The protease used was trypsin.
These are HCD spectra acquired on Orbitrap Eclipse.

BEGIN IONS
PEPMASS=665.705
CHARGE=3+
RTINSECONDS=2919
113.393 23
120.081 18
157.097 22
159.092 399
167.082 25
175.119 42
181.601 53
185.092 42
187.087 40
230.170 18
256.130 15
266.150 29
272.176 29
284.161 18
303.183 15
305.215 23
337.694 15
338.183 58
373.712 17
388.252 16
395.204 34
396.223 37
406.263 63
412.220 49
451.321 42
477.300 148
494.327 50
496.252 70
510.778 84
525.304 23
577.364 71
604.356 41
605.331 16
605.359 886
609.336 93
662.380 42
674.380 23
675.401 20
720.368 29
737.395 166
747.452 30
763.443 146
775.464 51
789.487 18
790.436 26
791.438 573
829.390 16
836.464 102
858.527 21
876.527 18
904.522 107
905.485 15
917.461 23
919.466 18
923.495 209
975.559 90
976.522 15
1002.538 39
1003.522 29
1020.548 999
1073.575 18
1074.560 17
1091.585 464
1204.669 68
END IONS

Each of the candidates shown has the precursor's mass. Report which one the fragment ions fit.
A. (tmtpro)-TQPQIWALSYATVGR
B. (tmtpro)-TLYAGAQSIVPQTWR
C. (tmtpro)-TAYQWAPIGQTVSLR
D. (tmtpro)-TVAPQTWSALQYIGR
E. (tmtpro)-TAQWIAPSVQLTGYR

Choice E, (tmtpro)-TAQWIAPSVQLTGYR. Matches (b and y ions) = 2 for A, 2 for B, 3 for C, 2 for D and 18 for E.

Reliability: high, 99%
Matched peaks:
internal PS-CO	157.097
immonium W	159.092
internal PS-H2O	167.082
y_1	175.119
internal PS	185.092
internal APS	256.130
internal PSV-H2O	266.150
internal PSV	284.161
tag ion	305.215
y_2	338.183
y_3	395.204
b_1	406.263
internal PSVQ	412.220
b_2	477.300
y_4	496.252
y_9^2	510.778
internal PSVQL	525.304
a_3	577.364
b_3	605.359
y_5	609.336
y_6-NH3	720.368
y_6	737.395
a_4	763.443
b_4	791.438
y_7	836.464
a_5	876.527
b_5	904.522
y_8-H2O	905.485
y_8	923.495
b_6	975.559
y_9-H2O	1002.538
y_9-NH3	1003.522
y_9	1020.548
y_10-H2O	1073.575
y_10-NH3	1074.560
y_10	1091.585
y_11	1204.669